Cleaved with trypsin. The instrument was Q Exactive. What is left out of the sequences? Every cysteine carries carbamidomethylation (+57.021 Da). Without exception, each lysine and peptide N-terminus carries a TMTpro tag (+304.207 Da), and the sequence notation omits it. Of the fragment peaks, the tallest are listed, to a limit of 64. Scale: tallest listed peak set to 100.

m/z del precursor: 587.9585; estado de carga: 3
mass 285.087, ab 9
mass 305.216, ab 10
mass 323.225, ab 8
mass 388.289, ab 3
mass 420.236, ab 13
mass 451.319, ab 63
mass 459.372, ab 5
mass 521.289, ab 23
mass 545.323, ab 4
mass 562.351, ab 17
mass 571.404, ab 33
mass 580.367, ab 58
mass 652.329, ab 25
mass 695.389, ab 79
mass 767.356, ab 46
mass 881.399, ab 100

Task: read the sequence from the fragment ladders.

The precursor sits at m/z 587.9585 with charge 3+, so the neutral mass is 1760.854 Da.

In the y series, reading runs from the C-terminus and begins at water plus a proton (19.018):
y1 451.319: +432.301 = K(+304.21)
y2 580.367: +129.048 = E
y3 695.389: +115.022 = D
End of the y ladder to MH+: 1066.47 = an unread stretch

b series | from N-terminus | start H+ (1.007):
b2 521.289: +520.282 = a gap that may be D + T, or E + S, after taking off the terminal +304.21 (this step gives no order)
b3 652.329: +131.040 = M
b4 767.356: +115.027 = D
b5 881.399: +114.043 = N

Joining the ladders at b 881.399 and y 695.389: 186.08 = W

These singly charged ions give only part of the sequence: [gap 520.282]MDNWDEK.

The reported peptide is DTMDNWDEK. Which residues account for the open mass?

The gap of 520.282 is [+304.2071]-DT, calculated 520.282.
Whole peptide: calculated 1760.854 Da, measured 1760.854.

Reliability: almost certain, 99%
Assignments:
881.399 b5
695.389 y3
451.319 y1
580.367 y2
767.356 b4
652.329 b3
521.289 b2
562.351 y2-H2O
305.216 intact tag